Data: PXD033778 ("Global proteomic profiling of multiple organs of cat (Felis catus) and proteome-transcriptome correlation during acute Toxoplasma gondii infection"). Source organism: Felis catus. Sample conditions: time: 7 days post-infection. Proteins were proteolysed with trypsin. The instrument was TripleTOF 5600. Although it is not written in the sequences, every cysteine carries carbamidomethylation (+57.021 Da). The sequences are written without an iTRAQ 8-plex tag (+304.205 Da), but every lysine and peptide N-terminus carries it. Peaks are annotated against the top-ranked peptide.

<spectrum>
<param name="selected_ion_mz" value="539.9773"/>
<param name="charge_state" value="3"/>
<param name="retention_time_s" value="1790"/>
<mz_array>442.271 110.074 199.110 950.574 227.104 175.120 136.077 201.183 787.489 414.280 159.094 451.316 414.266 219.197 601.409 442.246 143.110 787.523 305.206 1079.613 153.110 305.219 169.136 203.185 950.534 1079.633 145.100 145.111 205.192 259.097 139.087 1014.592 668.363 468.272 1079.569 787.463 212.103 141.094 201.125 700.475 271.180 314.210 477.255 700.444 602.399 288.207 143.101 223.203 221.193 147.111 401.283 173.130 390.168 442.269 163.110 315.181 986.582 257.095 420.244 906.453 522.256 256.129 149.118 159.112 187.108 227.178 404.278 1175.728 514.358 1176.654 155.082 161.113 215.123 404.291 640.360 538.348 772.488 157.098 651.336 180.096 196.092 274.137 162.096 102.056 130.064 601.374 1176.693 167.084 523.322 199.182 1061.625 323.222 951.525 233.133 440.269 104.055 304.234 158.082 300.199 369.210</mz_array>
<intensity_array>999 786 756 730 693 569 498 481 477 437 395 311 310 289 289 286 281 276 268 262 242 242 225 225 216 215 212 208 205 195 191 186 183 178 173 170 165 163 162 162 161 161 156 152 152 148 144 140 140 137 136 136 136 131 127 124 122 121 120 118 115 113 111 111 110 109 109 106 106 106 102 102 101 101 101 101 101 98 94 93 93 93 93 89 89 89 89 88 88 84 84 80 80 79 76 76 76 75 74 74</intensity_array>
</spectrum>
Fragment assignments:
b1: 442.271
Imm-H: 110.074
y8: 950.574
y1: 175.120
Imm-Y: 136.077
y7: 787.489
a1: 414.280
y5: 601.409
y9: 1079.613
b3: 668.363
y6: 700.475
y2-NH3: 271.180
int SLL: 314.210
y2: 288.207
y3: 401.283
int PEY: 390.168
y10: 1176.654
a3: 640.360
Imm-E: 102.056
Suggested sequence: HPEYSVSLLLR - 0.99
Modified residues: only the fixed ones
Calculated mass: 1616.9193 Da
Mass error: -5.7 ppm
Explained intensity: 32%
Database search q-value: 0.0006
Protein match: Albumin (ALB, P49064)
Protein positions: 362-372